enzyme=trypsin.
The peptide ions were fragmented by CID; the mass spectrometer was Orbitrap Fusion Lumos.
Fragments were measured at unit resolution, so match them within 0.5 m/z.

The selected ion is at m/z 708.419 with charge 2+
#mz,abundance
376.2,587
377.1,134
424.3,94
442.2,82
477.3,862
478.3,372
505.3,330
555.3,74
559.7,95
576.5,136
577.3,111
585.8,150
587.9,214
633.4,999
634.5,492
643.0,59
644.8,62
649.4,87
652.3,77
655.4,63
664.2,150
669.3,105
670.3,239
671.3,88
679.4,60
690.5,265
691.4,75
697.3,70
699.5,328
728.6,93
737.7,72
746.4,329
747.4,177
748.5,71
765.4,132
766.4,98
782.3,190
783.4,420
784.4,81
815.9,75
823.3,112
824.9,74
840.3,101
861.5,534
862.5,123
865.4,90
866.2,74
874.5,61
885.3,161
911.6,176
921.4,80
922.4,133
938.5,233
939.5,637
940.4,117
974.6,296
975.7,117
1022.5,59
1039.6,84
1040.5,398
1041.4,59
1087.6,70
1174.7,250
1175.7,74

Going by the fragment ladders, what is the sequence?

For precursor m/z 708.419 and charge 2+: neutral mass 1414.823 Da.

y series | from C-terminus | start H2O + H+ (19.018):
y1 376.2: +357.2 = K(+229.16)
y2 505.3: +129.1 = E
y3 633.4: +128.1 = Q
y4 746.4: +113.0 = L/I
y5 861.5: +115.1 = D
y6 974.6: +113.1 = L/I
y7 1087.6: +113.0 = L/I
y8 1174.7: +87.1 = S
Spacing between the final y ion and MH+: 241.1 = maybe L/I + Q; order not shown

b series from the N-terminal end, starting value H+ (1.007):
b? 442.2: +441.2 = an unassigned stretch
b? 555.3: +113.1 = L/I
b? 670.3: +115.0 = D
b? 783.4: +113.1 = L/I
b? 911.6: +128.2 = Q
b? 1040.5: +128.9 = E
End of the b ladder to MH+ - H2O: 357.3 = K(+229.16)

Combined: [241.1]SLLDLQEK[TMT6plex]. These steps give only the mass of each gap. Mass does not tell L from I, so L stands for either.

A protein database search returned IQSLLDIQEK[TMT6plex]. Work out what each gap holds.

241.1: IQ, 241.143 by calculation
Its calculated mass is 1414.823 Da, and the precursor gives 1414.823.

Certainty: high
Fragment annotation:
y1 376.2
y2 505.3
y3 633.4
y4 746.4
y5 861.5
y6 974.6
y7 1087.6
y8 1174.7
y8++ 587.9
b4 442.2
b5 555.3
b6 670.3
b7 783.4
b8 911.6
b9 1040.5
y9-H2O++ 643.0
b4-H2O 424.3
b6-H2O 652.3
b7-H2O 765.4
b9-H2O 1022.5
precursor-H2O++ 699.5
y1 13C 377.1
y3 13C 634.5
b6 13C 671.3
y4 13C 747.4
b7 13C 784.4
y5 13C 862.5
y6 13C 975.7
b9 13C 1041.4
y8 13C 1175.7